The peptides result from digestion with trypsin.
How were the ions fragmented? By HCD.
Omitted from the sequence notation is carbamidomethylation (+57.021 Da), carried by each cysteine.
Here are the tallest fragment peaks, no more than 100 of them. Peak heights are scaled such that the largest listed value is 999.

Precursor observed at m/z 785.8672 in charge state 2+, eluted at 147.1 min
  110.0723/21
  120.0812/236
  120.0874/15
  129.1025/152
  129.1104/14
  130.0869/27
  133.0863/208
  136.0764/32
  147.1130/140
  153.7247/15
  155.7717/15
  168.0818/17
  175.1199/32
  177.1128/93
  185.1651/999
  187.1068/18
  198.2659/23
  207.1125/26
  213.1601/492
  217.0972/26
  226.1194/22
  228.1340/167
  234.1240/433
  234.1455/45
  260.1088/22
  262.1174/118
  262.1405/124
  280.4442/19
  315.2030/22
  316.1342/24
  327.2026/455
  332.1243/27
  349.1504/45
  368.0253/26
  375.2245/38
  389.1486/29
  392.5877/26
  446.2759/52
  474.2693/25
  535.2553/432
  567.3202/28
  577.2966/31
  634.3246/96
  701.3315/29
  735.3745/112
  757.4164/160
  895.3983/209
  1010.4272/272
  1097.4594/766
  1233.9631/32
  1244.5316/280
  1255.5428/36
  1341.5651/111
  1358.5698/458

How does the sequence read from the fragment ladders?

Precursor: m/z 785.8672; charge: 2+; neutral mass: 1569.720 Da.

y-ion ladder, read starting at the C-terminus, from H2O plus a proton (19.018):
y1 147.1130: +128.0952 = K
y2 262.1405: +115.0275 = D
y3 375.2245: +113.0840 = L/I
y4 535.2553: +160.0308 = C(+57.02)
y5 634.3246: +99.0693 = V
y6 735.3745: +101.0499 = T
y7 895.3983: +160.0238 = C(+57.02)
y8 1010.4272: +115.0289 = D
y9 1097.4594: +87.0322 = S
y10 1244.5316: +147.0722 = F
y11 1358.5698: +114.0382 = N
From the last y ion to the whole peptide (MH+): 212.16 = maybe L/I + V; order not shown

From a start of one proton (1.007), the b ions read from the N-terminal end:
b2 213.1601: +212.1528 = maybe L/I + V; order not shown
b3 327.2026: +114.0425 = N
b4 474.2693: +147.0667 = F

Reading, N- to C-terminus: <212.1528>NFSDCTVCLDK (unresolved stretches are given as masses). I and L are not distinguished.

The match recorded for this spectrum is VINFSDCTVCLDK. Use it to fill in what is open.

VI weighs 212.152, for the gap of 212.1528.
Total: 1569.717 Da calculated, 1569.720 Da from the precursor.

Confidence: confident, 99%
Peak assignments: 147.1130 = y1; 262.1405 = y2; 375.2245 = y3; 535.2553 = y4; 634.3246 = y5; 735.3745 = y6; 895.3983 = y7; 1010.4272 = y8; 1097.4594 = y9; 1244.5316 = y10; 1358.5698 = y11; 213.1601 = b2; 327.2026 = b3; 474.2693 = b4; 129.1025 = y1-18; 130.0869 = y1-17; 185.1651 = a2; 446.2759 = a4; 228.1340 = internal IN; 234.1240 = internal NF-28; 260.1088 = internal VC; 262.1174 = internal NF; 349.1504 = internal NFS; 389.1486 = internal CLD; 120.0812 = immonium F